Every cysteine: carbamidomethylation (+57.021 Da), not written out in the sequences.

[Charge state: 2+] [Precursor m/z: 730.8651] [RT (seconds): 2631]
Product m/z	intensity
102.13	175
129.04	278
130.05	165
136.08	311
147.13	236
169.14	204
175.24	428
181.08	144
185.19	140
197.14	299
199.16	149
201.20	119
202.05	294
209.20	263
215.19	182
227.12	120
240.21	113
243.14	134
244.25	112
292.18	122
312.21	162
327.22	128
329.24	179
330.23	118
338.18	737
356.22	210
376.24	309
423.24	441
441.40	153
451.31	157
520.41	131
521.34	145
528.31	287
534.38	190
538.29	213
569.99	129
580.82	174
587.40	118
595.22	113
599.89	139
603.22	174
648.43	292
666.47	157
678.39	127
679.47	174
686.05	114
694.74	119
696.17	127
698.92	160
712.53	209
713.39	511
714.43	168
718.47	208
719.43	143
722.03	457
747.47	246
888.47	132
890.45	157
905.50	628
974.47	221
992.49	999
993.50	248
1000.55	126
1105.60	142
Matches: {"EPEISGTVNSATQK": "99%"}
Modified residues: none; Monoisotopic mass: 1459.7155 Da; Matched intensity: 45%; Organism: Salmonella phage; Measured neutral mass: 1459.716 Da
Annotation:
102.13 → a_1
147.13 → y_1
199.16 → a_2
209.20 → b_2-H2O
227.12 → b_2
338.18 → b_3-H2O
356.22 → b_3
376.24 → y_3
451.31 → b_4-H2O
528.31 → a_5
534.38 → y_5
538.29 → b_5-H2O
595.22 → b_6-H2O
648.43 → y_6
666.47 → y_13^2+
722.03 → prec-H2O^2+
747.47 → y_7
888.47 → y_9-NH3
905.50 → y_9
992.49 → y_10
993.50 → y_10 isotope
1105.60 → y_11

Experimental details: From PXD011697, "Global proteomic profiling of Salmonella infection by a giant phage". Sample: Salmonella phage SPN3US. Experimental condition: material: cells; medium: M9CA medium with glucose. Enzymatic digestion was performed using trypsin. The instrument used was Orbitrap Fusion Lumos. Fragment masses are of low resolution, good to about 0.5 m/z.